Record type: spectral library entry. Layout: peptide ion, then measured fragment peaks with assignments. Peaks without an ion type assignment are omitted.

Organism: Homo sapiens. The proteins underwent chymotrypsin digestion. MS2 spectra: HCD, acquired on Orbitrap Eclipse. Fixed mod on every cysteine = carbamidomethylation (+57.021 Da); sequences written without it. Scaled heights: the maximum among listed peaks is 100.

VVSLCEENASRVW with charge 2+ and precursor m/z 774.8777
159.092 25 immonium W
171.149 22 a2
199.144 15 b2
205.097 100 y1
268.166 11 b3-H2O
286.176 10 b3
530.276 45 y4-NH3
601.313 46 y5-NH3
732.374 11 y6
861.422 17 y7
990.462 13 y8
1150.496 24 y9
1327.629 14 b12-NH3
1350.609 24 y11
Certainty: confident, 99%

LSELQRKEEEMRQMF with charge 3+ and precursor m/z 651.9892
120.080 10 immonium F
166.085 16 y1
173.128 19 a2
183.113 5 b2-H2O
201.123 13 b2
215.139 6 int. EL-CO
217.081 5 int. SE
243.133 7 int. EL
312.155 7 b3-H2O
330.165 5 b3
581.280 5 y4
614.294 21 y14³⁺
646.318 7 prec-NH3³⁺
692.326 5 y10²⁺
712.330 12 y5
747.849 7 y11-NH3²⁺
756.357 17 y11²⁺
765.386 6 b12²⁺
804.390 8 y12-NH3²⁺
812.899 37 y12²⁺
829.423 6 b13²⁺
841.372 7 y6
868.415 4 y13-H2O²⁺
868.911 11 y13-NH3²⁺
877.420 48 y13²⁺
911.924 9 y14-H2O²⁺
912.426 13 y14-NH3²⁺
920.937 100 y14²⁺
970.417 9 y7
1099.460 7 y8
Certainty: confident, 99%

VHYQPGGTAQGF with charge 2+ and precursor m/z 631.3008
120.080 49 immonium F
136.075 16 immonium Y
155.080 10 int. PG
166.086 86 y1
173.092 10 int. TA
186.087 11 int. QG
200.103 20 int. AQ
205.098 12 y2-H2O
212.103 15 int. PGG
223.107 52 y2
230.113 11 int. GTA
237.134 80 b2
333.156 38 b6-NH3²⁺
334.140 9 y3-NH3
351.168 9 y3
384.188 13 int. PGGTA
400.198 75 b3
405.173 12 y4-NH3
411.701 13 b8-H2O²⁺
429.187 19 int. HYQ
511.242 8 b10-H2O²⁺
512.248 22 int. PGGTAQ
528.257 100 b4
682.336 11 b6
734.347 31 y8
739.354 17 b7
822.389 29 b8-H2O
840.401 45 b8
893.430 17 b9-H2O
911.432 34 b9
1039.491 24 b10
1096.520 14 b11
Certainty: confident, 99%

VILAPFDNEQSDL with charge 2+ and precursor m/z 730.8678
120.081 5 immonium F
132.102 20 y1
175.071 7 int. SD-CO
185.165 60 a2
203.066 21 int. SD
213.160 100 b2
227.175 6 int. IL
229.118 10 y2-H2O
247.129 25 y2
298.213 7 int. ILA
326.245 62 b3
331.126 5 int. QSD
334.160 6 y3
359.121 5 int. DNE
360.156 17 int. PFD
369.287 10 a4
397.283 21 b4
444.210 5 y4-H2O
474.200 19 int. PFDN
603.244 34 int. PFDNE
802.334 6 y7-H2O
999.520 7 b9
1046.450 10 y9-H2O
1047.443 10 y9-NH3
1064.462 28 y9
1135.492 9 y10
Certainty: confident, 99%

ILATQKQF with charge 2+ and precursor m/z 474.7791
120.080 26 immonium F
166.086 16 y1
199.180 100 a2
227.175 35 b2
276.134 8 y2-H2O
358.209 8 int. TQK
418.243 65 y7²⁺
422.241 24 y3
429.245 10 int. ATQK
486.269 8 int. TQKQ
550.302 12 y4
651.348 12 y5
704.379 12 y6-H2O
705.364 29 y6-NH3
722.385 31 y6
818.443 11 y7-NH3
835.457 10 y7
Certainty: confident, 99%